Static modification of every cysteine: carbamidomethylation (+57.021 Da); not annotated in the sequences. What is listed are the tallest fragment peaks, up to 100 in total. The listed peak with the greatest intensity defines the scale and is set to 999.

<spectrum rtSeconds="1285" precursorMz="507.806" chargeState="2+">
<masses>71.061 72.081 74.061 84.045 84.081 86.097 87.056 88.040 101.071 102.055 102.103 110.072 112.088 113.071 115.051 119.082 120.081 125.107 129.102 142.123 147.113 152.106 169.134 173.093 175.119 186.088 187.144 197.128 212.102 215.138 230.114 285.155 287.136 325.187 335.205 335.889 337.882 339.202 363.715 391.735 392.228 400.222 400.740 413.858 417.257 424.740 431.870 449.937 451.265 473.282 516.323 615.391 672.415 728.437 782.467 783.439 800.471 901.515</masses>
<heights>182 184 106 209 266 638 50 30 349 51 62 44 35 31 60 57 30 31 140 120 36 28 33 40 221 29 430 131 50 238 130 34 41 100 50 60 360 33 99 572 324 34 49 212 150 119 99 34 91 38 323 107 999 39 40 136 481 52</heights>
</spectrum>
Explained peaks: 175.119 -> y1 +R, 417.257 -> y2 +K(+114.04), 516.323 -> y3 +V, 615.391 -> y4 +V, 672.415 -> y5 +G, 800.471 -> y6 +Q, 400.740 -> y6^2, 901.515 -> y7 +T, 451.265 -> y7^2, 215.138 -> b2 +LT, 400.222 -> b4 +QG, 783.439 -> y6-NH3, 392.228 -> y6-NH3^2, 197.128 -> b2-H2O, 325.187 -> b3-H2O, 187.144 -> a2, 186.088 -> internal QG, 212.102 -> internal TQ-H2O, 230.114 -> internal TQ, 285.155 -> internal QGV, 287.136 -> internal TQG, 72.081 -> Imm-V, 74.061 -> Imm-T, 84.045 -> Imm-Q-NH3, 86.097 -> Imm-L/I, 101.071 -> Imm-Q, 112.088 -> Imm-R-NH3
Sequence: LTQGVVK(+114.04)R
Confidence: confident, 99%
Could also be: none found
Molecular formula: C43H79N15O13 | Explained intensity: 65% | Protein: NEDD8-activating enzyme E1 catalytic subunit (Uba3, Q8C878) | Residues: 301-308 | Species: Mus musculus | Precursor neutral mass: 1013.597 Da | Residues the ladder does not order: none

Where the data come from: Sample organism: Mus musculus. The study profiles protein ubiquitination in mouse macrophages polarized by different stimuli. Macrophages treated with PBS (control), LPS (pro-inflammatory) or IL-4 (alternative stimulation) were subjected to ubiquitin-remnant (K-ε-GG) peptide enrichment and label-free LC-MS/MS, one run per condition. Protease for the digest: trypsin. The fragmentation method was HCD, and the measurements were made on Q Exactive.